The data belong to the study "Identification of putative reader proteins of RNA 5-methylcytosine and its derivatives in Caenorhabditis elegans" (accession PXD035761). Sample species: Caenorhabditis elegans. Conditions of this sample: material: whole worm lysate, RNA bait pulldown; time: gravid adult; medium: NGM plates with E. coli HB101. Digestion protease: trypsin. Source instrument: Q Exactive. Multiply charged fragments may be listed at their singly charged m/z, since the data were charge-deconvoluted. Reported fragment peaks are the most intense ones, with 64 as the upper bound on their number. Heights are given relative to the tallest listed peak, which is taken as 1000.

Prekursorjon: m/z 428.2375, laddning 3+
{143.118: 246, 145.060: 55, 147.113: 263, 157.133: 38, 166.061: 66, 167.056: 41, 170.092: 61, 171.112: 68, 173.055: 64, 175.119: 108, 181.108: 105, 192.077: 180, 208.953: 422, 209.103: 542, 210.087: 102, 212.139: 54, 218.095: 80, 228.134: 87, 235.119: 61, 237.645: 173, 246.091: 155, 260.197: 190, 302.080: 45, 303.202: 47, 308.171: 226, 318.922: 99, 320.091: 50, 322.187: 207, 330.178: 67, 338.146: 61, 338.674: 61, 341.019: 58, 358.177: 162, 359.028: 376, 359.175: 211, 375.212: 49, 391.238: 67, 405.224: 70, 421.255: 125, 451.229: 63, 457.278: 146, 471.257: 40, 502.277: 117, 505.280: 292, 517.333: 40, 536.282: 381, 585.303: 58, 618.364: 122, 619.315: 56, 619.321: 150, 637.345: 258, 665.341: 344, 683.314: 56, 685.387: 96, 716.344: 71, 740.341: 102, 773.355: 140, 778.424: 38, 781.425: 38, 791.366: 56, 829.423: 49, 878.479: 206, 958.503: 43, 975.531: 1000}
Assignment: VAHPPYINMIK 0.99
Formula: C60H95N15O14S | Monoisotopic mass: 1281.6904 Da | Precursor error: +0.2 ppm | Bond coverage: 9 of 10 | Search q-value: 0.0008 | Source protein: Histone 24 (his-24, P10771) | Peptide ends: one end was not made by the enzyme
Assignments:
  147.113 y1
  260.197 y2
  391.238 y3
  505.280 y4
  618.364 y5
  781.425 y6
  878.479 y7
  975.531 y8
  171.112 b2
  308.171 b3
  405.224 b4
  502.277 b5
  665.341 b6
  778.424 b7
  958.503 y8-NH3
  143.118 a2
  637.345 a6
  358.177 internal-PPY
  359.175 internal-INM
  471.257 internal-PPYI
  585.303 internal-PPYIN
  716.344 internal-PPYINM